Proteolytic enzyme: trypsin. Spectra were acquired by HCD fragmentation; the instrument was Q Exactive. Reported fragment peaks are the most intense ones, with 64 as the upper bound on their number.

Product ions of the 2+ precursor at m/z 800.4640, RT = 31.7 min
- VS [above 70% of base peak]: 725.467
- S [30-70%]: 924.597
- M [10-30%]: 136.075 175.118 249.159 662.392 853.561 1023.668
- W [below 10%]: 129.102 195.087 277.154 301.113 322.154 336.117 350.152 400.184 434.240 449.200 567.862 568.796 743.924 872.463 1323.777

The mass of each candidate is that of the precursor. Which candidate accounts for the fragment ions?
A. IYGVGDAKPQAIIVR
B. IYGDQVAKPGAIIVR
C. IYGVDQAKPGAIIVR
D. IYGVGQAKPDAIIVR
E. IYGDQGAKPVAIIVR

Final answer: B, IYGDQVAKPGAIIVR.

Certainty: 0.99
Matched peaks: 175.118 y1, 725.467 y7, 853.561 y8, 924.597 y9, 1023.668 y10, 1323.777 y13, 662.392 y13^2, 743.924 y14^2, 277.154 b2, 449.200 b4, 249.159 a2, 301.113 int GDQ, 336.117 int YGD, 400.184 int GDQV, 136.075 imm. Y